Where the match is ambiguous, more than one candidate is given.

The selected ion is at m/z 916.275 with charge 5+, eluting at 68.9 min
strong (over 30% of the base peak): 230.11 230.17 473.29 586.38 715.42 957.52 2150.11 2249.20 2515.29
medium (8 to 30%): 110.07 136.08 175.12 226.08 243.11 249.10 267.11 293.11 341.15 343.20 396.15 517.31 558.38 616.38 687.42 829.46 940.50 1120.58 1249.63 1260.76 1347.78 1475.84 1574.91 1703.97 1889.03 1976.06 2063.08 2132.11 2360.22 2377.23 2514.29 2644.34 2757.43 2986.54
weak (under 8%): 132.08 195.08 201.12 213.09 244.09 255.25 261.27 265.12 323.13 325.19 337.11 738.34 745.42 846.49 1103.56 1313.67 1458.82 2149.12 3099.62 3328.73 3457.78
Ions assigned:
110.07  Imm-H
136.08  Imm-Y
175.12  y1
201.12  internal VT
226.08  internal EN-H2O
230.11  internal TQ
230.17  cleaved tag
243.11  internal NQ
244.09  internal EN
249.10  internal EH-H2O
265.12  internal YE-CO
267.11  internal EH
293.11  internal YE
325.19  internal TQI-H2O
343.20  internal TQI
396.15  internal EHE
473.29  b2
517.31  y4
558.38  a3
586.38  b3
616.38  y5
687.42  a4
715.42  b4
745.42  y6
829.46  b5
940.50  b6-NH3
957.52  b6
1103.56  b7-NH3
1120.58  b7
1249.63  b8
1260.76  y9
1313.67  y22-H2O^2
1347.78  y10
1458.82  y11-NH3
1475.84  y11
1574.91  y12
1703.97  y13
1889.03  y15
1976.06  y16
2132.11  y18-H2O
2150.11  y18
2249.20  y19
2360.22  y20-H2O
2644.34  y22
2757.43  y23
2986.54  y25
3099.62  y26
3328.73  y28
3457.78  y29
Putative peptide: K[+229.1629]DIENQYETQITQIEHEVSSSGQEVQSSAK[+229.1629]EVTQLR, 0.90 or [+229.1629]-KDIENQYETQITQIEHEVSSSGQEVQSSAK[+229.1629]EVTQLR, 0.10
Modified residues: a TMT 6/10/11-plex tag on K1 and a TMT 6/10/11-plex tag on K30
Molecular formula: C188[13C]8H320N52[15N]2O71
Calculated mass: 4576.3299 Da
Bond coverage: 24 of 35
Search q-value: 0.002
Organism: Homo sapiens

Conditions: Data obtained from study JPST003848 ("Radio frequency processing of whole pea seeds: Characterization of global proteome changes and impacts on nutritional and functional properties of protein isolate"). Source organism: Lathyrus oleraceus subsp. oleraceus. Sample details: material: seed protein isolate. Proteins were cut into peptides with trypsin. Source instrument: Q Exactive.